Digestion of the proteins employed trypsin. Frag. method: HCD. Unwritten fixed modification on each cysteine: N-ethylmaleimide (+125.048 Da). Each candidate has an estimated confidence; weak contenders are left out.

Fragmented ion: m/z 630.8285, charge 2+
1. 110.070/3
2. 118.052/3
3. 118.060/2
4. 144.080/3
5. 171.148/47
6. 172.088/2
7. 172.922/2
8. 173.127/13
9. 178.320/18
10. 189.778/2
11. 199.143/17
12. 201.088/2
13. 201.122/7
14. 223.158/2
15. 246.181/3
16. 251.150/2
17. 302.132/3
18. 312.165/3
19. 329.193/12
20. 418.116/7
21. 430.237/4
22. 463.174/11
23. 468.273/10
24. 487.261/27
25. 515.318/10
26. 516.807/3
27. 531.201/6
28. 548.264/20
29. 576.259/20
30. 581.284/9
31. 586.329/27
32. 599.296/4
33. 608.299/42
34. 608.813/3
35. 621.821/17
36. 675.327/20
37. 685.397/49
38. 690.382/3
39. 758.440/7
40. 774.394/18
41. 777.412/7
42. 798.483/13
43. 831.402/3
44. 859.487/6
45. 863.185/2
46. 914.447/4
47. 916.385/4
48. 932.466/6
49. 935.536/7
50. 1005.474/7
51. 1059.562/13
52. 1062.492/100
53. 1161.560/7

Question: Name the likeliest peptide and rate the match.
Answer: CPHIVVGTPGR (very high, 99%)

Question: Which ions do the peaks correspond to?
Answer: 110.070 immonium H, 171.148 int VV-CO, 199.143 int VV, 251.150 int HI, 312.165 y3-NH3, 329.193 y3, 430.237 y4, 463.174 b3, 468.273 y9++, 487.261 y5, 516.807 y10++, 548.264 a4, 576.259 b4, 586.329 y6, 621.821 p-H2O++, 675.327 b5, 685.397 y7, 774.394 b6, 798.483 y8, 914.447 b8-H2O, 932.466 b8, 935.536 y9